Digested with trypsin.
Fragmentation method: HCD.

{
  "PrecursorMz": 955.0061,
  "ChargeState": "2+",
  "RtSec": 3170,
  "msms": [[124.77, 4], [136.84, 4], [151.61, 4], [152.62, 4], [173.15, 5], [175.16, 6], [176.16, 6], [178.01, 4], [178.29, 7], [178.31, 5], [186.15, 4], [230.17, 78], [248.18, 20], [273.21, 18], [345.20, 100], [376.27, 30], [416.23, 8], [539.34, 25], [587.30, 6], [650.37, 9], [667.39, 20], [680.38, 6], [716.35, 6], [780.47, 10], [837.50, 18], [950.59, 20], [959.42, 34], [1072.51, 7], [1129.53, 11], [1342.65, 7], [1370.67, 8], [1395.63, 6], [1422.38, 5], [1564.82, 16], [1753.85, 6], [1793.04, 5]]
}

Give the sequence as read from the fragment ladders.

At charge 2+, a precursor m/z of 955.0061 gives a neutral mass of 1907.998 Da.

y series, reading in from the C-terminus, initial value water plus a proton (19.018):
y1 376.27: +357.25 = K(+229.16)
y2 539.34: +163.07 = Y
y3 667.39: +128.05 = Q
y5 837.50: +170.11 = perhaps A + V, or G + L/I (order unknown)
y6 950.59: +113.09 = L/I
y? 1564.82: +614.23 = residues not identified by this step
Subtract the last y ion from the whole peptide (MH+): 344.18 = perhaps D, after taking off the terminal +229.16

b series, read from the N-terminus, starting from a proton (1.007):
b1 345.20: +344.19 = perhaps D, after taking off the terminal +229.16
b2 416.23: +71.03 = A
b4 587.30: +171.07 = perhaps G + N (order unknown)
b5 716.35: +129.05 = E
b7 959.42: +243.07 = perhaps D + Q, or E + N (order unknown)
b8 1072.51: +113.09 = L/I
b9 1129.53: +57.02 = G
b11 1370.67: +241.14 = perhaps L/I + Q (order unknown)
Remaining mass between the last b ion and MH+ - H2O: 520.32 = perhaps K(+229.16) + Y (order unknown)

Given the precursor mass, the b ion at 1129.53 and the y ion at 667.39 break bonds that are 113.09 apart: L/I

Putting the steps together: [gap 344.19]A[gap 171.07]E[gap 243.07]LGLQYK(tmt). This is not a full sequence. Mass does not tell L from I, so L stands for either.

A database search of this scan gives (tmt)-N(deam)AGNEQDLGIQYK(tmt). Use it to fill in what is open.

The gap of 344.19 is (tmt)-N(deam), calculated 344.190.
The gap of 171.07 is GN, calculated 171.064.
The gap of 243.07 is QD, calculated 243.086.
Peptide mass: 1907.999 Da (calculated).

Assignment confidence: 0.99
Ion assignments: 345.20 is b1, 230.17 is cleaved tag, 959.42 is b7, 376.27 is y1, 539.34 is y2, 950.59 is y6, 667.39 is y3, 837.50 is y5, 1564.82 is y12, 1129.53 is b9, 650.37 is y3-17, 1370.67 is b11, 416.23 is b2, 1072.51 is b8, 716.35 is b5, 587.30 is b4